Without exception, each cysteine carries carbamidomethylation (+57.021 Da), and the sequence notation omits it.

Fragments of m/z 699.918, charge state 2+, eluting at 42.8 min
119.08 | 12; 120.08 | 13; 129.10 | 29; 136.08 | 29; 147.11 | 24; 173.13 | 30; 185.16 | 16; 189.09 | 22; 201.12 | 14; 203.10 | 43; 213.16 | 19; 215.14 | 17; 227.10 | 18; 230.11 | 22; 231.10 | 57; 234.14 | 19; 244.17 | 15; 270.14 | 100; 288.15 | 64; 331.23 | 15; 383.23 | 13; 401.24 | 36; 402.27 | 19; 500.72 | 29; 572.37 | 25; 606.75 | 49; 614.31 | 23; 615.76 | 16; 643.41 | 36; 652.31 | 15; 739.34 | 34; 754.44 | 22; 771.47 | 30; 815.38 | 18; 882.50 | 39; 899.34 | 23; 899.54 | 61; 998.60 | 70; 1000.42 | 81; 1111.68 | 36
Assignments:
| m/z | ion |
|---|---|
| 147.11 | y1 +K |
| 331.23 | y3 +AL |
| 402.27 | y4 +A |
| 572.37 | y6 +GL |
| 643.41 | y7 +A |
| 771.47 | y8 +Q |
| 998.60 | y10 +VQ |
| 1111.68 | y11 +L |
| 189.09 | b2 +TS |
| 288.15 | b3 +V |
| 401.24 | b4 +L |
| 129.10 | y1-H2O |
| 754.44 | y8-NH3 |
| 882.50 | y9-NH3 |
| 270.14 | b3-H2O |
| 383.23 | b4-H2O |
| 185.16 | internal VL-CO |
| 213.16 | internal VL |
Proposed peptide: TSVLVQQAGLAALK (almost certain)
Modifications: none; Formula: C62H111N17O19; Calculated mass: 1397.8242 Da; Bond coverage: 9 of 13

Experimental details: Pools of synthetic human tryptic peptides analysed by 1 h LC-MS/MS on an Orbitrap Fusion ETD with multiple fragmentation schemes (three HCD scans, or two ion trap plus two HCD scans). Conditions of this sample: run type: standard. The fragmentation method was HCD. No biological sample was used; the peptides were synthesised.